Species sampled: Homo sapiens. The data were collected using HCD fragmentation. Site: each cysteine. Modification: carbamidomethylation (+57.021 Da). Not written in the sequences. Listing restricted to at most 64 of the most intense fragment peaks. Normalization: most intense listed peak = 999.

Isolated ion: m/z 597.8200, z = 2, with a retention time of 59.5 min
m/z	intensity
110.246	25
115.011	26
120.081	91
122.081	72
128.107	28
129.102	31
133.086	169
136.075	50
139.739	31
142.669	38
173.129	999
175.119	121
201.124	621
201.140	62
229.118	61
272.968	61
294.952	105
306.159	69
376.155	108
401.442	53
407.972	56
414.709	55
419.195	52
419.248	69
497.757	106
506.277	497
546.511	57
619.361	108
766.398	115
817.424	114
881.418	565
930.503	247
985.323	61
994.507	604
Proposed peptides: {"SILDM(ox)ISLMR": 0.90}
PTMs: oxidation on M5
Elemental formula: C50H91N13O16S2
Monoisotopic mass: 1193.6148 Da
Precursor mass error: +8.9 ppm
Backbone bonds with an ion: 8 of 9
Assignments: 173.13 a2; 175.12 y1; 201.12 b2; 229.12 internal LD; 306.16 y2; 376.16 internal LDM(ox); 419.25 y3; 497.76 y8 2+; 506.28 y4; 619.36 y5; 766.40 y6; 817.42 y7-CH4SO; 881.42 y7; 930.50 y8-CH4SO; 994.51 y8